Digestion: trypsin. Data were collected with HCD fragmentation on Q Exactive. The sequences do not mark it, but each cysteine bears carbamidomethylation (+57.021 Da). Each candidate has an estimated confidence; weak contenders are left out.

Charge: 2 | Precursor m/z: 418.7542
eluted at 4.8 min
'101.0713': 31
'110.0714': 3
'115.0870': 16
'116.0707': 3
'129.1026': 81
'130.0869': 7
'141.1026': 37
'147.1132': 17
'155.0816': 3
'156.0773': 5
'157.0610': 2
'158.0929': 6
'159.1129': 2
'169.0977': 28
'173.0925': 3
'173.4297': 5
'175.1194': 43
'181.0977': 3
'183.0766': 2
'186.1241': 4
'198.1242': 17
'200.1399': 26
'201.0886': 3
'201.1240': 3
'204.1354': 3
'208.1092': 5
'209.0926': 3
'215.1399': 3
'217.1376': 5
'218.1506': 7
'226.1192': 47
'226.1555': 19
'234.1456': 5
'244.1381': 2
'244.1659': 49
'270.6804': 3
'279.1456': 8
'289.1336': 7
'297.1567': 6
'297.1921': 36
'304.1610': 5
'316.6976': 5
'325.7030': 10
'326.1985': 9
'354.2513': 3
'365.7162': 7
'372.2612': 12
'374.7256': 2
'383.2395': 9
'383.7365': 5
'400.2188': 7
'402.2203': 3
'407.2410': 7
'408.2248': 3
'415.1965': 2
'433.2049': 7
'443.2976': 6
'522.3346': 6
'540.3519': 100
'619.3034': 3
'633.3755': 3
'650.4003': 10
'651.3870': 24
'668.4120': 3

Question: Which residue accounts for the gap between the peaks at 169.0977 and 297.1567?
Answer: The distance between the peaks is 128.0590, which fits the residue mass of glutamine (Q), 128.0586.

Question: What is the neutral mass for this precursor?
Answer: A neutral mass of 835.494 Da follows from (m/z − 1.00728) × 2.

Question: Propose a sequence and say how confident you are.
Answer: APQPAKPK (high)

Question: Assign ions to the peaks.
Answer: [(101.0713, "imm(Q)"), (129.1026, "y1-H2O"), (130.0869, "y1-NH3"), (141.1026, "a2"), (147.1132, "y1"), (169.0977, "b2"), (226.1555, "y2-H2O"), (244.1659, "y2"), (270.6804, "y5(2+)"), (279.1456, "b3-H2O"), (297.1567, "b3"), (297.1921, "internal-PAK"), (326.1985, "y6-NH3(2+)"), (354.2513, "y3-H2O"), (372.2612, "y3"), (374.7256, "y7-NH3(2+)"), (383.2395, "y7(2+)"), (443.2976, "y4"), (540.3519, "y5"), (651.3870, "y6-NH3"), (668.4120, "y6")]

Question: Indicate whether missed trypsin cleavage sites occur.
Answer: Zero.